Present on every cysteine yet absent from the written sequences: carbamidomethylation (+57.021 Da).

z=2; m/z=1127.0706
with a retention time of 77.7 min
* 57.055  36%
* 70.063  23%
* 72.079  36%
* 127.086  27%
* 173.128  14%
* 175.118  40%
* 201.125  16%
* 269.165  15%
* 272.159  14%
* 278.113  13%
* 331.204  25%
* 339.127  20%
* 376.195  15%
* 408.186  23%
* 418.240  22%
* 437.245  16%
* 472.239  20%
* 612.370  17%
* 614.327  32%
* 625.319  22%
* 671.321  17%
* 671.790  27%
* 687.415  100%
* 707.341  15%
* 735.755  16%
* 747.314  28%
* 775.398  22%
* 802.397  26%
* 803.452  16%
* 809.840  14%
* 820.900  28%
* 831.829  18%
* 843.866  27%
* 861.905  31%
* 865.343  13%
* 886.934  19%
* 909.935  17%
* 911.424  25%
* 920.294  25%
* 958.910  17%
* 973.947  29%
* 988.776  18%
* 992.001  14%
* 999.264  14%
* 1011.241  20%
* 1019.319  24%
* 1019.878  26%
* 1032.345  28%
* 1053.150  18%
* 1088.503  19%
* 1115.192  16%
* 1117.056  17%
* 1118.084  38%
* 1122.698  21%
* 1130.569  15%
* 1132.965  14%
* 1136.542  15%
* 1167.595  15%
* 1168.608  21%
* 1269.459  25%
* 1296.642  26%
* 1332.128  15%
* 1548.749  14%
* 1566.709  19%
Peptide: TVALNDTLEEHDIDGVISGVR (prob. 0.90)
Modifications: none
Elemental formula: C95H157N27O36
Error: -0.8 ppm
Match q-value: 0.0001
Protein: Nodulation protein (cysH, I3R3J2)
Location: 168-188
Assigned peaks: {"72.079": "imm V", "173.128": "a2+", "175.118": "y1+", "201.125": "b2+", "272.159": "b3+", "331.204": "y3+", "418.240": "y4+", "612.370": "y6-H2O+", "687.415": "y7+", "861.905": "b16++", "909.935": "b17-NH3++", "1118.084": "parent-H2O++", "1167.595": "y11+", "1296.642": "y12+", "1566.709": "b14+"}

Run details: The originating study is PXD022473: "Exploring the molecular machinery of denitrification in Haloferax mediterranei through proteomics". Sample from Haloferax mediterranei ATCC 33500. Sample details: strain: R-4 (ATCC 33500); material: membrane fraction (detergent micelles); genotype: wild type; treatment: anaerobic with 50 mM nitrate (denitrifying); time: 6 days anaerobic incubation; medium: 20% salt water with 0.5% yeast extract; extract: Triton X-100 solubilised membrane proteins; method: reversed-phase peptide LC, positive ESI QTOF, Auto MS/MS. Proteins were proteolysed with trypsin. The method of fragmentation was CID.